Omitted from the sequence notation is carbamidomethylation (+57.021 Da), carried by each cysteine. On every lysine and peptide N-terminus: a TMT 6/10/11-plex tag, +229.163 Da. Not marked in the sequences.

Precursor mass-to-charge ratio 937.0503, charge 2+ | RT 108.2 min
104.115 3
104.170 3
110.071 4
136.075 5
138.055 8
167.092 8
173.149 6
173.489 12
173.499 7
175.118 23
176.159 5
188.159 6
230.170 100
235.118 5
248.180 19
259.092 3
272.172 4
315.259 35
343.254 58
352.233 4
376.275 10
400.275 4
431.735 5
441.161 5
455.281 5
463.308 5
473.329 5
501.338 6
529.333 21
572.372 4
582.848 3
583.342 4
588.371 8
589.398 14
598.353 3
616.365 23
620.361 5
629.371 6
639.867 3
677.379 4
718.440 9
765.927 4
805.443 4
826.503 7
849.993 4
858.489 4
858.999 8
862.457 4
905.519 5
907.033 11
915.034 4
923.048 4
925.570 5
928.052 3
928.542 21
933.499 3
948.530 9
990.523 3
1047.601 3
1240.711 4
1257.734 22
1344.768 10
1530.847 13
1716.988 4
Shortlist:
1) IWSPLVTEEGKR (0.99)
Elemental formula: C80[13C]8H143N19[15N]2O23
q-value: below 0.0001
Measured neutral mass: 1872.086 Da
Stretches of unproven order: P4-L5, T7-E8, G10-K11
Fragment matches:
  230.170 whole tag
  343.254 b1
  315.259 a1
  616.365 b3
  175.118 y1
  1257.734 y9
  529.333 b2
  928.542 p-NH3^2
  589.398 y3
  1530.847 y11
  1344.768 y10
  718.440 y4
  948.530 y6
  588.371 a3
  826.503 b5
  501.338 a2
  629.371 y9^2
  925.570 b6
  620.361 y9-H2O^2
  849.993 b11^2
  765.927 y11^2
  572.372 y3-NH3
  1240.711 y9-NH3
  928.052 p-H2O^2
  259.092 int(EE)
  598.353 b3-H2O
  1047.601 y7

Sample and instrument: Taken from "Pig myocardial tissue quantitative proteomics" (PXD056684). Species sampled: Sus scrofa domesticus. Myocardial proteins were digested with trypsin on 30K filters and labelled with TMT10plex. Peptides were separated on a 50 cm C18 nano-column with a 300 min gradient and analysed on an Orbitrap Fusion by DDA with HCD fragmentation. Conditions of this sample: strain: Large White; material: myocardial tissue. The digesting enzyme was trypsin. Fragmentation by HCD; spectra measured on Orbitrap Fusion.